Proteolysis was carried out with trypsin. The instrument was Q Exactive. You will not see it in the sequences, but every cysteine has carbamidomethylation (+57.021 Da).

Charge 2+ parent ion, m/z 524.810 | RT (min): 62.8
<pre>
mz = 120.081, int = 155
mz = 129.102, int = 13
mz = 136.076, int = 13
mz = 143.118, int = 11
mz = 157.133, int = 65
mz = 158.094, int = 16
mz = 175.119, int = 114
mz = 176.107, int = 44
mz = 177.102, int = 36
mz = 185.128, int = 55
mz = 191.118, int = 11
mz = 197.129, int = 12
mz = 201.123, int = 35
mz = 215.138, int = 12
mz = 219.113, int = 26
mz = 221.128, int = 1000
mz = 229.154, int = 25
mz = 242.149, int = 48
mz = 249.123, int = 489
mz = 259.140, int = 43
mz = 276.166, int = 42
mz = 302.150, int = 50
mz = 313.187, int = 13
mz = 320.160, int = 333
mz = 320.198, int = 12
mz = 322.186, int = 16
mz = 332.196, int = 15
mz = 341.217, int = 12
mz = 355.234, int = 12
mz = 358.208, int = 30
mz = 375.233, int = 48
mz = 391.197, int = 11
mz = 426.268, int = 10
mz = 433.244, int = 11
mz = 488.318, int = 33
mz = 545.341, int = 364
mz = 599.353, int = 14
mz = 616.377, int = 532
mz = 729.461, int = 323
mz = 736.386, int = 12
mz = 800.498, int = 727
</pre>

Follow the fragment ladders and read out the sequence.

The precursor appears at m/z 524.810 with charge 2+; its neutral mass is 1047.605 Da.

y ladder, starting at 19.018 for water plus a proton, read from the C-terminus:
y1 175.119: +156.101 = R
y2 276.166: +101.047 = T
y3 375.233: +99.067 = V
y4 488.318: +113.085 = L/I
y5 545.341: +57.023 = G
y6 616.377: +71.036 = A
y7 729.461: +113.084 = L/I
y8 800.498: +71.037 = A
Intact peptide (MH+) less the final y ion: 248.11 = a gap that could be F + T

b series from the N-terminal end, starting value H+ (1.007):
b2 249.123: +248.116 = a gap that could be F + T
b3 320.160: +71.037 = A
b4 433.244: +113.084 = L/I

Putting the steps together: <gap 248.116>ALAGLVTR. This is not a full sequence. Any L could be I.

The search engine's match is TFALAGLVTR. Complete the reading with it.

248.116: TF, 248.116 by calculation
Whole peptide: calculated 1047.608 Da, measured 1047.605.

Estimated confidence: confident
Peak annotations: F immonium = 120.08, int. AL-CO = 157.13, y1-NH3+ = 158.09, y1+ = 175.12, int. AL = 185.13, int. FA-CO = 191.12, int. VT = 201.12, int. FA = 219.11, a2+ = 221.13, int. LAG = 242.15, b2+ = 249.12, y2-NH3+ = 259.14, y2+ = 276.17, b3-H2O+ = 302.15, int. ALAG = 313.19, b3+ = 320.16, int. FAL = 332.20, int. AGLV = 341.22, int. LAGL = 355.23, y3-NH3+ = 358.21, y3+ = 375.23, b4+ = 433.24, y4+ = 488.32, y5+ = 545.34, y6-NH3+ = 599.35, y6+ = 616.38, y7+ = 729.46, y8+ = 800.50